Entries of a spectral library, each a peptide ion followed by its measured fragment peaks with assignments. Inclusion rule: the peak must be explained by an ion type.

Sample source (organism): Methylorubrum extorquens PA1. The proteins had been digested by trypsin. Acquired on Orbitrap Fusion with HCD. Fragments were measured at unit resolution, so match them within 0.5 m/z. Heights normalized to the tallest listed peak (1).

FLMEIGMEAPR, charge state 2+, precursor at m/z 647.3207
1034.50|0.151 = y9 isotope
1033.50|0.438 = y9
903.65|0.062 = y8 isotope
902.55|0.439 = y8
774.38|0.139 = y7 isotope
773.46|0.500 = y7
661.25|0.266 = y6 isotope
660.33|1.000 = y6
603.30|0.132 = y5
521.42|0.133 = b4
517.30|0.035 = y9++
503.27|0.035 = b4-H2O
472.26|0.163 = y4
392.26|0.077 = b3
343.24|0.179 = y3
272.08|0.090 = y2
261.10|0.812 = b2
244.11|0.037 = b2-NH3
233.04|0.839 = a2
175.23|0.034 = y1
Match confidence: very high, 99%

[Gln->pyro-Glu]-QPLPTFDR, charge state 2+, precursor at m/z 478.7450
748.52|0.069 = y6
636.37|0.120 = y5 isotope
635.33|0.755 = y5
539.37|0.073 = y4 isotope
538.26|0.543 = y4
502.21|0.028 = b5-H2O
438.23|0.039 = y3 isotope
437.14|0.308 = y3
374.69|0.032 = y6++
318.10|1.000 = y5++
294.16|0.041 = a3
290.09|0.110 = y2
209.14|0.151 = b2
181.10|0.121 = a2
175.15|0.253 = y1
158.08|0.021 = y1-NH3
120.23|0.065 = immonium F
Match confidence: very high, 99%

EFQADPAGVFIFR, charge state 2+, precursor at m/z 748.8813
1093.81|0.045 = y10 isotope
1092.65|0.127 = y10
1021.57|0.208 = y9
907.62|0.375 = y8 isotope
906.58|1.000 = y8
888.57|0.058 = y8-H2O
809.47|0.058 = y7
739.46|0.055 = y6 isotope
738.52|0.165 = y6
681.56|0.043 = y5
582.42|0.226 = y4
511.34|0.059 = y9++
453.63|0.097 = y8++
405.22|0.072 = b3
322.13|0.086 = y2
259.10|0.187 = b2-H2O
175.19|0.081 = y1
120.20|0.109 = immonium F
Match confidence: very high, 99%

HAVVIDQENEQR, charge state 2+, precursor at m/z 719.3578
1301.72|0.094 = y11 isotope
1300.72|0.098 = y11
1230.65|0.340 = y10 isotope
1229.62|0.674 = y10
1131.61|0.287 = y9 isotope
1130.59|0.521 = y9
1032.71|0.082 = y8 isotope
1031.64|0.344 = y8
919.48|0.161 = y7 isotope
918.46|0.311 = y7
804.49|0.088 = y6 isotope
803.47|0.245 = y6
710.67|0.322 = parent-H2O++
635.36|0.255 = b6
568.46|0.088 = b10++
520.36|0.119 = b5
407.21|0.193 = b4
308.18|0.319 = b3
303.12|0.118 = y2
290.03|0.347 = b3-H2O
209.09|1.000 = b2
181.07|0.245 = a2
175.20|0.084 = y1
Match confidence: very high, 99%

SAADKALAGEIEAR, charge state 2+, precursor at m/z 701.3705
1057.65|0.217 = y10
930.55|0.311 = y9 isotope
929.59|1.000 = y9
859.55|0.269 = y8 isotope
858.50|0.880 = y8
746.51|0.219 = y7 isotope
745.47|0.975 = y7
729.47|0.133 = b8 isotope
728.45|0.306 = b8
692.62|0.329 = parent-H2O++
675.39|0.152 = y6 isotope
674.29|0.492 = y6
657.53|0.260 = b7
622.43|0.188 = y12++
586.87|0.188 = y11++
577.99|0.136 = y11-H2O++
544.17|0.240 = b6
529.52|0.366 = y10++
526.30|0.224 = b6-H2O
488.41|0.228 = y4
473.11|0.174 = b5
345.05|0.223 = b4
246.10|0.320 = y2
230.20|0.110 = b3
175.12|0.128 = y1
159.05|0.293 = b2
Match confidence: very high, 99%